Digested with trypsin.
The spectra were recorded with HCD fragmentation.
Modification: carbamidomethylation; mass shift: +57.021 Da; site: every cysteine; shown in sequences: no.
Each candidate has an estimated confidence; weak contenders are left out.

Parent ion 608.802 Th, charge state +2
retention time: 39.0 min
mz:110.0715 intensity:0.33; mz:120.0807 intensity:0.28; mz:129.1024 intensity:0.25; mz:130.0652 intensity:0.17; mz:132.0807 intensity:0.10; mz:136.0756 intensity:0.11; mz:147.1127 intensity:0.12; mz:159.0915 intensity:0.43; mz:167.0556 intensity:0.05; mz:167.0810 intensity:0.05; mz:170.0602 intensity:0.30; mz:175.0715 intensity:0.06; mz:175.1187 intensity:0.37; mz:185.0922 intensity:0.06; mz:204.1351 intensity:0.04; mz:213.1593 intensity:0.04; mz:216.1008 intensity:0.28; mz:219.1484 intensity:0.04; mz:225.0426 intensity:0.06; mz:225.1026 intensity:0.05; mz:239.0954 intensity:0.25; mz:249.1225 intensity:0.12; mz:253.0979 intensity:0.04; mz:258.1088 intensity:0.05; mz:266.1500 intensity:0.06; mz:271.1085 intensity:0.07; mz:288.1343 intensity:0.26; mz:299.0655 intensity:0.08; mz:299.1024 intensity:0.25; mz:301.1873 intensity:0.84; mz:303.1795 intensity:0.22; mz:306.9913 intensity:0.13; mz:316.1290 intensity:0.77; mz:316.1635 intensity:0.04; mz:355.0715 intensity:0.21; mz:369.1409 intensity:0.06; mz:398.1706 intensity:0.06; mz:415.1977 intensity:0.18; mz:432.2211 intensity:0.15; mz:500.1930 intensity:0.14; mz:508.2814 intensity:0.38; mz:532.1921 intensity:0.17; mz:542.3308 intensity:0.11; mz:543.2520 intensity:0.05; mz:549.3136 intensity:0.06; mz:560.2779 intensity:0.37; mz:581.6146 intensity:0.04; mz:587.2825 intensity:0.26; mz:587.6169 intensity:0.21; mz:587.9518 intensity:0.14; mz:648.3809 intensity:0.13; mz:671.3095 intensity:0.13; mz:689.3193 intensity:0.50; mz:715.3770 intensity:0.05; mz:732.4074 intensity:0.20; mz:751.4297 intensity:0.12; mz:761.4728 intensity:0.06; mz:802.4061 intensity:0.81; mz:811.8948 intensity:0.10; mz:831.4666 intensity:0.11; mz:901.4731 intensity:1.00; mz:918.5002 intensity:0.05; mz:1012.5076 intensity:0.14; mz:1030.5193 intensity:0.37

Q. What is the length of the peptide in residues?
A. The peptide is 9 residues long.

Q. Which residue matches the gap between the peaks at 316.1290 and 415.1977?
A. The separation is 99.0687, consistent with valine (V) at residue mass 99.0684.

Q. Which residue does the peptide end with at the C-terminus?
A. That is arginine (R).

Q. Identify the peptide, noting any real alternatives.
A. WEVLQ(+0.98)QEQR
Certainty: secure

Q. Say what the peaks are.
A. immonium W at 159.0915, y1 at 175.1187, internal-VL at 213.1593, internal-Q(+0.98)Q at 258.1088, a2 at 288.1343, y2 at 303.1795, b2 at 316.1290, b3 at 415.1977, y3 at 432.2211, y4-NH3 at 543.2520, y4 at 560.2779, y5-H2O at 671.3095, y5 at 689.3193, y6 at 802.4061, y7 at 901.4731, y8-H2O at 1012.5076, y8 at 1030.5193